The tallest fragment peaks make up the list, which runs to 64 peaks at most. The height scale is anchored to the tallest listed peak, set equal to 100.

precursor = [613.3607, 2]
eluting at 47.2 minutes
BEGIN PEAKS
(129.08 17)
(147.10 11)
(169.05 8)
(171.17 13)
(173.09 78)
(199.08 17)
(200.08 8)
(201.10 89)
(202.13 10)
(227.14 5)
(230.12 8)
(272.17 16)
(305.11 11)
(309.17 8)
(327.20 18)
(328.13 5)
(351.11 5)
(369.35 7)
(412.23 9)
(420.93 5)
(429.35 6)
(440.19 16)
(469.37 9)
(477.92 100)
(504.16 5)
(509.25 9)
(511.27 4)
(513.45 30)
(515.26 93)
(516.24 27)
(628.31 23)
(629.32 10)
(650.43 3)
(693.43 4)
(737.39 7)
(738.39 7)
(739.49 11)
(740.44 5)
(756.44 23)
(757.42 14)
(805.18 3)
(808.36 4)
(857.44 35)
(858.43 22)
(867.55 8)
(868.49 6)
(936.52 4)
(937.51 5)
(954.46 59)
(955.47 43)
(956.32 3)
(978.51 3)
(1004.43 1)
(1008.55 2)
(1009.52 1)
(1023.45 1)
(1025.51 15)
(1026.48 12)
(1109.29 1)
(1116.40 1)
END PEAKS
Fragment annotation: 147.10: y1+ +K; 305.11: y3+ +SA; 515.26: y5+ +PL; 628.31: y6+ +I; 756.44: y7+ +Q; 857.44: y8+ +T; 429.35: y8++; 954.46: y9+ +P; 477.92: y9++; 1025.51: y10+ +A; 513.45: y10++; 201.10: b2+ +SL; 272.17: b3+ +A; 369.35: b4+ +P; 808.36: b8+; 129.08: y1-H2O+; 936.52: y9-H2O+; 937.51: y9-NH3+; 351.11: b4-H2O+; 693.43: b7-H2O+; 173.09: a2+; 516.24: y5+ iso1; 629.32: y6+ iso1; 757.42: y7+ iso1; 858.43: y8+ iso1; 955.47: y9+ iso1; 1026.48: y10+ iso1
Peptide call: SLAPTQIPLSAK
Posterior probability: 99%
Modifications: none | Error: -0.8 ppm | Share of listed intensity explained: 77% | Cleavages seen: 9 of 11 | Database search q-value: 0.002

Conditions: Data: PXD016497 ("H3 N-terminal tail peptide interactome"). Sample origin: Xenopus laevis. Recorded for this sample: material: egg extract; extract: biotinylated H3.3 N-terminal tail peptide pull-down, streptavidin beads. Protease: trypsin. Fragmentation: HCD; instrument: Orbitrap Fusion. Fragment masses are of low resolution, good to about 0.5 m/z.